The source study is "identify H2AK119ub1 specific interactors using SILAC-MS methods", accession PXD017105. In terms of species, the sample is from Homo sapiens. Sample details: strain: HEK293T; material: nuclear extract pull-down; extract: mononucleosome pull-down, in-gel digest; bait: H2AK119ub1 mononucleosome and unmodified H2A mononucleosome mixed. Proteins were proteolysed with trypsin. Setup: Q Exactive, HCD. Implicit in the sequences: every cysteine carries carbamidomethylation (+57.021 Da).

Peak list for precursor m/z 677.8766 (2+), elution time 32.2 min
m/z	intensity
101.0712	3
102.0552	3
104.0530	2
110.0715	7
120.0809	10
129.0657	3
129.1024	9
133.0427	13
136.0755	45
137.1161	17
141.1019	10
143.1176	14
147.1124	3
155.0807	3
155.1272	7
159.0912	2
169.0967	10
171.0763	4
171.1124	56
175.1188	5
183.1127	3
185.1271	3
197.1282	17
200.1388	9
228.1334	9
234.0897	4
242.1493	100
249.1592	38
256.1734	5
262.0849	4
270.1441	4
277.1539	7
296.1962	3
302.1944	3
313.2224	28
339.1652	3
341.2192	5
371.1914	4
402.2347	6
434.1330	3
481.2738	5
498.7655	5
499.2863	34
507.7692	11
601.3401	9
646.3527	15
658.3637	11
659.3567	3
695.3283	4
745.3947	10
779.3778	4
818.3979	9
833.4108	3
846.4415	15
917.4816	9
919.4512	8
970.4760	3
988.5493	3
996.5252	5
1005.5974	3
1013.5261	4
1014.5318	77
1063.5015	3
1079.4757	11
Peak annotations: y1 +K(+8) = 155.1272, y2 +F = 302.1944, y5 +PTT = 601.3401, y6 +G = 658.3637, y7 +S = 745.3947, y8 +T = 846.4415, y9 +A = 917.4816, y10 +P = 1014.5318, y10++ = 507.7692, b2 +LG = 171.1124, b3 +A = 242.1493, b4 +V = 341.2192, y1-H2O = 137.1161, y10-H2O = 996.5252, y10-H2O++ = 498.7655, a2 = 143.1176, a4 = 313.2224, GA-CO internal = 101.0712, GA internal = 129.0657, PA-CO internal = 141.1019, GP internal = 155.0807, PA internal = 169.0967, VP internal = 197.1282, GAV internal = 228.1334, PAT internal = 270.1441, imm(F) = 120.0809
First choice: LGAVPATSGPTTFK(+8)
Reliability: 0.99
Also possible: n/a
Modified residues: a heavy SILAC label on K14
Elemental formula: C55[13C]6H99N13[15N]2O19
Error: +0.2 ppm
Cleavages seen: 10 of 13
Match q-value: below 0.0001
Source protein: Zinc finger protein 512 (ZNF512, Q96ME7)
Location: 5-18
Order taken from the database: L1-G2, P10-T12